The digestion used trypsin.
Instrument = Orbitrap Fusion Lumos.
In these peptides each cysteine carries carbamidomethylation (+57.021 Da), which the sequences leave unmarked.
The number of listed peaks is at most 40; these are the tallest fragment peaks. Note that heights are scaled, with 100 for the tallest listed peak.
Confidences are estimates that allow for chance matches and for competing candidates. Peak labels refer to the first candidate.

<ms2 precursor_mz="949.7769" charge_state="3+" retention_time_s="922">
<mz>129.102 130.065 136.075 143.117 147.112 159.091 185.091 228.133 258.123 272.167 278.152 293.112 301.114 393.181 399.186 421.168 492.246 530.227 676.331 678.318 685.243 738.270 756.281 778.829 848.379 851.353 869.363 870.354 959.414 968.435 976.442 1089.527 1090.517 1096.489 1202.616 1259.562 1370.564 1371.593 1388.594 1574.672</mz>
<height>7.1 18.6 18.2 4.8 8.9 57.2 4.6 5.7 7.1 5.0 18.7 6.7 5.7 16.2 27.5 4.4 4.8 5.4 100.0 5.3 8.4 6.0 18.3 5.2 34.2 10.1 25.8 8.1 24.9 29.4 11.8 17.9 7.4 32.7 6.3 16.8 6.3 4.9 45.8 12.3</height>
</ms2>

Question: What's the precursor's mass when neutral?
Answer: (m/z − 1.00728) × 3 = 2846.309 Da.

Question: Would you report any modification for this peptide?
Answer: No, nothing to report.

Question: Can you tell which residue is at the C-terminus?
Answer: That is lysine (K).

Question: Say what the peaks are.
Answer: 129.102 (y1-H2O) | 136.075 (immonium Y) | 147.112 (y1) | 159.091 (immonium W) | 185.091 (internal PS) | 228.133 (internal VQ) | 258.123 (internal WA) | 278.152 (y2) | 293.112 (internal YE) | 301.114 (internal QGD) | 393.181 (y3) | 399.186 (internal DPSV) | 421.168 (internal QYE) | 492.246 (y4) | 530.227 (internal PSVDM) | 676.331 (y6) | 685.243 (b6) | 738.270 (b7-H2O) | 756.281 (b7) | 778.829 (b13-H2O++) | 848.379 (y8) | 851.353 (b8-H2O) | 869.363 (b8) | 959.414 (y9-NH3) | 968.435 (b9) | 976.442 (y9) | 1089.527 (y10) | 1096.489 (b10) | 1202.616 (y11) | 1259.562 (b11) | 1370.564 (b12-H2O) | 1371.593 (b12-NH3) | 1388.594 (b12) | 1574.672 (b13)

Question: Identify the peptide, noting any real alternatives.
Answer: ESTDDHAIVQYEWALLQGDPSVDMK - 0.99

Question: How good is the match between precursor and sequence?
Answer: Theory gives m/z 949.7762; the error is then +0.7 ppm.

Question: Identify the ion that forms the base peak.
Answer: The annotation at m/z 676.331 is y6, which stands for the last 6 residues (PSVDMK), charge 1+.

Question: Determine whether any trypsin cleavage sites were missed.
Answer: No missed cleavages.